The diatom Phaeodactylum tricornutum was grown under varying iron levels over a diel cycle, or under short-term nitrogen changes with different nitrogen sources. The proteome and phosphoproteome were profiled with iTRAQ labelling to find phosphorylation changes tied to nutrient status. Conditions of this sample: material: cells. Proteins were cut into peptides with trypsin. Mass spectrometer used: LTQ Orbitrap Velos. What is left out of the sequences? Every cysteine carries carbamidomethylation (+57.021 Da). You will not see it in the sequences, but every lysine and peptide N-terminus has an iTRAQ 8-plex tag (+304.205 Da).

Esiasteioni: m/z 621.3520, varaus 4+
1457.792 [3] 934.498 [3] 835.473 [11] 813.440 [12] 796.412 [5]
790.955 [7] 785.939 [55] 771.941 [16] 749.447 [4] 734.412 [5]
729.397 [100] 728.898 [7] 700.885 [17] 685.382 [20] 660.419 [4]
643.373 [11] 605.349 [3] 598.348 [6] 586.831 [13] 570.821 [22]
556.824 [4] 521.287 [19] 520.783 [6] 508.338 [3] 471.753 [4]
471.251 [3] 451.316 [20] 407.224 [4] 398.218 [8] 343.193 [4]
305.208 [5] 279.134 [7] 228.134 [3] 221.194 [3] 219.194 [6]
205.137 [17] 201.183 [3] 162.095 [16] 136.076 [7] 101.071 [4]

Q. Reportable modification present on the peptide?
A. Yes, specifically oxidation on M16.

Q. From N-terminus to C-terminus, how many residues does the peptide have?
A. Length: 17 residues.

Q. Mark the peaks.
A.
ion	m/z
Q immonium	101.071
internal-VQ	228.134
y3++	343.193
y4-H2O++	398.218
y4++	407.224
y1+	451.316
b8++	586.831
y2+	598.348
parent-CH4SO++++	605.349
b9++	643.373
y3+	685.382
b10++	700.885
b11++	729.397
y4-CH4SO+	749.447
b12++	785.939
y4-NH3+	796.412
y4+	813.440
b13++	835.473
b15-NH3++	934.498
b11+	1457.792

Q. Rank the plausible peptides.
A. IRPGSVEELDGLVQSM(ox)K (confidence 0.99)